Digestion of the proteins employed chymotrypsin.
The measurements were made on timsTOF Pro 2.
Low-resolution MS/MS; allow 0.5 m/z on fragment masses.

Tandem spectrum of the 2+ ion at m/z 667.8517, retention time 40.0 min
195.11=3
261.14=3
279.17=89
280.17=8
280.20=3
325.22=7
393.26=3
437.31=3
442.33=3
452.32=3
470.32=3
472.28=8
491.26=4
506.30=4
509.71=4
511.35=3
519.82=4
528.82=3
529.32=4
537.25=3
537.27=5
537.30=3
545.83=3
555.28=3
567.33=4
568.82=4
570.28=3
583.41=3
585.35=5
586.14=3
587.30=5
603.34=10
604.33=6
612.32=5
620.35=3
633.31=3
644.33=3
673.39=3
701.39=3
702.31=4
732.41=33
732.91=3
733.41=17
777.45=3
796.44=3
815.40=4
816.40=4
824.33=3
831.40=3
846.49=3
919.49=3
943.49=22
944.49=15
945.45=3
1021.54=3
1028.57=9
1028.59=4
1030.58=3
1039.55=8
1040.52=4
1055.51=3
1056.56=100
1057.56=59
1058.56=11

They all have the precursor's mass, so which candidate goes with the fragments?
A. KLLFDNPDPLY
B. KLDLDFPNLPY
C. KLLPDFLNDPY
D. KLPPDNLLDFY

Final answer: B, KLDLDFPNLPY. Matches (b and y ions) = 4 for A, 10 for B, 5 for C and 0 for D.

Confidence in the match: 0.99
Fragment assignments: [(261.14, "y2-H2O"), (279.17, "y2"), (442.33, "a4"), (452.32, "b4-H2O"), (470.32, "b4"), (472.28, "b8²⁺"), (506.30, "y4"), (567.33, "b5-H2O"), (585.35, "b5"), (603.34, "y5"), (732.41, "b6"), (943.49, "b8"), (944.49, "b8 isotope"), (1028.57, "a9"), (1039.55, "b9-NH3"), (1040.52, "b9-NH3 isotope"), (1056.56, "b9"), (1057.56, "b9 isotope")]